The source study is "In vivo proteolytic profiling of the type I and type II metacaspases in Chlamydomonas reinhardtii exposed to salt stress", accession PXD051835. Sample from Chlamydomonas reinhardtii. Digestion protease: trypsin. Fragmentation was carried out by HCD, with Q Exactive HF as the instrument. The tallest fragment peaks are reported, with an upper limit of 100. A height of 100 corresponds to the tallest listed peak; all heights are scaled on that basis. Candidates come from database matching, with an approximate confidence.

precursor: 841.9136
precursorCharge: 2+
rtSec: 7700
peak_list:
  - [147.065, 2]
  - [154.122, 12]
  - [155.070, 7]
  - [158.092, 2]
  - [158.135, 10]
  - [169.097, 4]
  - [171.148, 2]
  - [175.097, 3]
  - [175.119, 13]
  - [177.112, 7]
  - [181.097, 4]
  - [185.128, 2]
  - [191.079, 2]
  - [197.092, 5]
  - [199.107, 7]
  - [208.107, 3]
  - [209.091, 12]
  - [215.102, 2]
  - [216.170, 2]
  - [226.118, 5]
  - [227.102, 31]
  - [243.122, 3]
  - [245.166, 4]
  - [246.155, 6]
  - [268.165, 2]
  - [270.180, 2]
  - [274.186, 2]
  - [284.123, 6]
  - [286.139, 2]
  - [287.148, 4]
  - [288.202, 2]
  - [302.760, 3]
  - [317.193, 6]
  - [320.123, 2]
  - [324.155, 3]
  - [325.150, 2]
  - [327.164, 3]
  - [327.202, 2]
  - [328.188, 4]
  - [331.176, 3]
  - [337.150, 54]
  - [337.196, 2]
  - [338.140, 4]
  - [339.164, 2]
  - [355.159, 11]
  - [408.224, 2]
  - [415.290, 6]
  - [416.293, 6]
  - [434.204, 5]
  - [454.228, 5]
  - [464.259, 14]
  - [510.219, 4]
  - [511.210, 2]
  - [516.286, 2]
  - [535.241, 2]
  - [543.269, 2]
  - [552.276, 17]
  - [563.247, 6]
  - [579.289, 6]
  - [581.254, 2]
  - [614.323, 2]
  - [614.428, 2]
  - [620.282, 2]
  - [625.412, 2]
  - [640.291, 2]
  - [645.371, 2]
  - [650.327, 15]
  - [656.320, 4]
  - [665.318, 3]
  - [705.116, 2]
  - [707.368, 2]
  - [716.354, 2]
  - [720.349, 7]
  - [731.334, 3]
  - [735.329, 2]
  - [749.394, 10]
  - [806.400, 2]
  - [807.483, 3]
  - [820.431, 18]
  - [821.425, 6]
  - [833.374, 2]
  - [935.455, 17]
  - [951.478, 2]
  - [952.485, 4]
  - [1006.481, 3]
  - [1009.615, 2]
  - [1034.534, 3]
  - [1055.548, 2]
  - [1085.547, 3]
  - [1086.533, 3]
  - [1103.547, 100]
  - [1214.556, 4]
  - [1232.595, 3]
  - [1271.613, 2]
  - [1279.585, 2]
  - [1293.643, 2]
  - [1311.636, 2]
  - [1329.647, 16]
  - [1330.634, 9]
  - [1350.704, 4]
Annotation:
175.119: y1 +R
246.155: y2 +A
317.193: y3 +A
464.259: y4 +F
579.289: y5 +D
650.327: y6 +A
749.394: y7 +V
820.431: y8 +A
935.455: y9 +D
1006.481: y10 +A
1103.547: y11 +P
552.276: y11++
1232.595: y12 +E
1329.647: y13 +P
665.318: y13++
226.118: b2 +QP
158.092: y1-NH3
1085.547: y11-H2O
543.269: y11-H2O++
1311.636: y13-H2O
656.320: y13-H2O++
720.349: y14-H2O++
208.107: b2-H2O
209.091: b2-NH3
337.150: b3-NH3
434.204: b4-NH3
563.247: b5-NH3
731.334: b7-NH3
1086.533: b11-H2O
169.097: internal PA
199.107: internal PE-CO
227.102: internal PE
284.123: internal PAD
286.139: internal DAV
324.155: internal PEP
355.159: internal QPE
454.228: internal PADAV
510.219: internal PEPAD
581.254: internal PEPADA
Top candidate: QPQPEPADAVADFAAR [confident]
Chemical formula: C73H111N21O25
Calculated monoisotopic mass: 1681.8060 Da
Mass error: +3.9 ppm
Matched intensity: 69%
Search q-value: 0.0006